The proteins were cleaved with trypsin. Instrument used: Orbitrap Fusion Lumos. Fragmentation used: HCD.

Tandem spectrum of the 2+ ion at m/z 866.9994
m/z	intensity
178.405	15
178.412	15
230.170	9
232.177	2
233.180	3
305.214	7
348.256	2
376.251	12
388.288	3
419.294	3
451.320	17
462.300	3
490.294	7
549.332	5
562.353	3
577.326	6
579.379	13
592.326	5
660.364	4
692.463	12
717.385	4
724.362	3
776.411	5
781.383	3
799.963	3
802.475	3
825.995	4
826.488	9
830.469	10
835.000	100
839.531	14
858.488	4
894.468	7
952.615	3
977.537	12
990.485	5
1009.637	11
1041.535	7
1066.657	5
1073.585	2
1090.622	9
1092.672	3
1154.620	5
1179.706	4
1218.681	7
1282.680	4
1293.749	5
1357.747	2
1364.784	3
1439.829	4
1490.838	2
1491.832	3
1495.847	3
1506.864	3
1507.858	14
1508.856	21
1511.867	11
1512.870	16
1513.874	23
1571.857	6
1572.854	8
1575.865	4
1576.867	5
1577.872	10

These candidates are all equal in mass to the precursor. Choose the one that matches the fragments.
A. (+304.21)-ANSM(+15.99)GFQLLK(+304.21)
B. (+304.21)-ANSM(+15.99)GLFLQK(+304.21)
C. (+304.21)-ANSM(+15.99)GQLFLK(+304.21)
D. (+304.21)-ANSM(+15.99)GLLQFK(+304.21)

(+304.21)-ANSM(+15.99)GLFLQK(+304.21) (B).

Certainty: almost certain, 99%
What each peak is: y1 = 451.32; y2 = 579.38; y3 = 692.46; y4 = 839.53; y5 = 952.62; y6 = 1009.64; y9 = 1357.75; b1 = 376.25; b2 = 490.29; b3 = 577.33; b4 = 724.36; b5 = 781.38; b6 = 894.47; b7 = 1041.54; b8 = 1154.62; b9 = 1282.68; y2-NH3 = 562.35; y7-CH4SO = 1092.67; y8-CH4SO = 1179.71; y9-CH4SO = 1293.75; b4-CH4SO = 660.36; b5-CH4SO = 717.39; b6-CH4SO = 830.47; b7-CH4SO = 977.54; b8-CH4SO = 1090.62; b9-CH4SO = 1218.68; a1 = 348.26; a2 = 462.30; a3 = 549.33; p-CH4SO++ = 835.00; p-NH3++ = 858.49; whole tag = 305.21